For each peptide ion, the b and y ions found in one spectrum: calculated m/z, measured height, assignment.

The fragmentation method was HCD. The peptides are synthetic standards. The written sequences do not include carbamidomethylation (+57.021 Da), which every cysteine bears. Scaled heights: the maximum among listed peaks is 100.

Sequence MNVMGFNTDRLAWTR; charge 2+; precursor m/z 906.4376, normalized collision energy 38
175.119	33	y1
246.091	100	b2
276.167	6	y2
345.159	33	b3
459.251	2	y7++
462.246	8	y3
533.283	8	y4
566.797	1	y9++
640.331	1	y10++
646.367	12	y5
668.841	4	y11++
734.362	3	y12++
783.896	4	y13++
802.468	6	y6
840.917	2	y14++
1166.508	3	b10
1350.629	2	b12
1637.756	2	b14

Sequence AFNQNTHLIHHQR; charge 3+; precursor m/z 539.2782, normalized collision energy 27
175.119	1	y1
219.113	13	b2
289.151	3	y4++
333.156	2	b3
345.693	1	y5++
440.236	5	y3
470.765	3	y7++
521.289	5	y8++
577.295	7	y4
578.310	21	y9++
642.339	15	y10++
690.379	7	y5
699.361	100	y11++
772.895	8	y12++
803.464	1	y6

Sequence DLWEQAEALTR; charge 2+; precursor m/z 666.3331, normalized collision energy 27
175.119	6	y1
229.118	14	b2
276.167	14	y2
389.251	11	y3
394.717	2	y7++
415.198	26	b3
460.288	24	y4
552.278	37	y9++
589.330	32	y5
660.367	64	y6
672.299	4	b5
743.336	7	b6
788.426	89	y7
872.378	3	b7
917.469	100	y8
943.416	2	b8
1103.548	29	y9

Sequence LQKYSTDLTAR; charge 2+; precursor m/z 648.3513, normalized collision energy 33
175.119	9	y1
242.150	38	b2
246.156	3	y2
347.204	5	y3
370.245	3	b3
460.288	25	y4
527.780	40	y9++
533.308	13	b4
575.315	8	y5
591.809	4	y10++
620.340	1	b5
676.362	15	y6
763.394	67	y7
926.458	100	y8
1054.553	63	y9
1182.611	2	y10

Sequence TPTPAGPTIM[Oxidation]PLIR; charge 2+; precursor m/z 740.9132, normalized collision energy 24
175.119	4	y1
199.108	16	b2
300.155	14	b3
468.245	8	b5
478.784	2	y8++
498.340	6	y4
507.294	4	y9++
525.267	9	b6
542.813	1	y10++
591.339	100	y11++
641.863	52	y12++
645.375	5	y5
690.389	9	y13++
758.459	1	y6
836.451	1	b9
956.560	15	y8
983.487	2	b10
1013.581	13	y9
1084.618	5	y10
1181.671	28	y11
1282.719	7	y12
1306.708	1	b13

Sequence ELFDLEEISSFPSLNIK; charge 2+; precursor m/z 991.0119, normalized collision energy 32
147.113	14	y1
243.134	57	b2
260.197	8	y2
374.240	32	y3
487.324	12	y4
505.229	24	b4
618.313	11	b5
671.409	100	y6
818.477	20	y7
876.399	11	b7
905.509	29	y8
992.541	66	y9
1105.625	26	y10
1234.668	14	y11
1363.710	27	y12

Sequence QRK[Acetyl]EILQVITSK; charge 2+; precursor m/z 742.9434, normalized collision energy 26
147.113	23	y1
234.145	40	y2
285.167	7	b2
335.193	89	y3
405.745	7	b6++
448.277	39	y4
469.775	55	b7++
519.309	79	b8++
547.345	18	y5
575.851	27	b9++
584.315	8	b4
626.375	28	b10++
669.891	6	b11++
675.404	8	y6
697.399	18	b5
810.483	22	b6
938.542	37	b7
1037.610	72	b8
1150.694	100	b9
1251.742	52	b10
1338.774	11	b11

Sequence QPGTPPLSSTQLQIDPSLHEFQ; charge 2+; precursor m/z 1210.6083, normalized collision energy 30
147.076	3	y1
226.119	4	b2
283.140	2	b3
294.145	2	y2
384.188	9	b4
481.241	2	b5
560.246	42	y4
673.330	10	y5
691.377	2	b7
760.362	6	y6
778.409	1	b8
857.415	100	y7
966.489	2	b10
970.492	2	y17++
972.442	24	y8
1019.018	59	y18++
1085.526	8	y9
1137.574	2	b21++
1146.579	3	y21++
1207.632	2	b12
1213.585	7	y10
1326.669	6	y11
1448.774	1	b14
1454.727	2	y12
1555.775	4	y13
1563.801	1	b15
1642.807	4	y14
1729.839	6	y15
1842.923	3	y16
1939.976	2	y17

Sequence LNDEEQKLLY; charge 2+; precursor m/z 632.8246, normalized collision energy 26
182.081	65	y1
228.134	34	b2
295.165	40	y2
343.161	15	b3
408.249	2	y3
429.204	12	b7++
485.746	35	b8++
536.344	14	y4
542.288	15	b9++
576.283	2	y9++
601.246	6	b5
664.403	12	y5
729.305	12	b6
793.445	15	y6
857.400	37	b7
922.488	12	y7
970.484	100	b8
1037.515	36	y8
1083.568	42	b9
1151.558	12	y9

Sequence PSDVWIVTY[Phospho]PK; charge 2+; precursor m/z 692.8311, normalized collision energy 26
147.113	3	y1
185.092	17	b2
244.166	19	y2
300.119	51	b3
399.187	61	b4
487.195	19	y3
585.267	40	b5
588.243	39	y4
687.311	68	y5
698.351	29	b6
797.419	12	b7
800.395	67	y6
898.467	5	b8
986.475	100	y7
1085.543	16	y8
1141.497	3	b9
1200.570	27	y9
1287.602	25	y10

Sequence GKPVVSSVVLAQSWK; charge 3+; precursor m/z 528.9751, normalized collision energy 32
147.113	13	y1
186.124	16	b2
241.160	2	b5++
328.192	2	b7++
333.192	15	y2
366.706	8	y6++
377.727	3	b8++
382.245	6	b4
416.240	3	y7++
420.224	27	y3
427.261	2	b9++
481.313	11	b5
548.283	26	y4
568.345	4	b6
619.320	100	y5
655.377	26	b7
732.404	98	y6
754.446	45	b8
831.472	47	y7
853.514	27	b9
930.541	3	y8
966.598	2	b10
1017.573	2	y9
1104.605	2	y10
1203.673	3	y11

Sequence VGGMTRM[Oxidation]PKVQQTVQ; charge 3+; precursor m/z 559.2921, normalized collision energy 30
147.076	100	y1
157.097	6	b2
246.145	12	y2
375.175	2	b7++
487.749	3	b9++
537.283	6	b10++
537.784	3	y9++
601.313	8	b11++
602.308	2	b6
603.310	2	y5
665.342	14	b12++
702.378	7	y6
715.866	25	b13++
749.343	11	b7
760.390	5	y13++
765.400	16	b14++
788.900	15	y14++
974.491	4	b9
1073.559	4	b10

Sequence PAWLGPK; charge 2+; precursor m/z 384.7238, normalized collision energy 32
147.113	10	y1
169.097	25	b2
244.166	44	y2
301.187	89	y3
355.176	12	b3
414.271	45	y4
468.261	3	b4
525.282	5	b5
600.350	49	y5
671.388	100	y6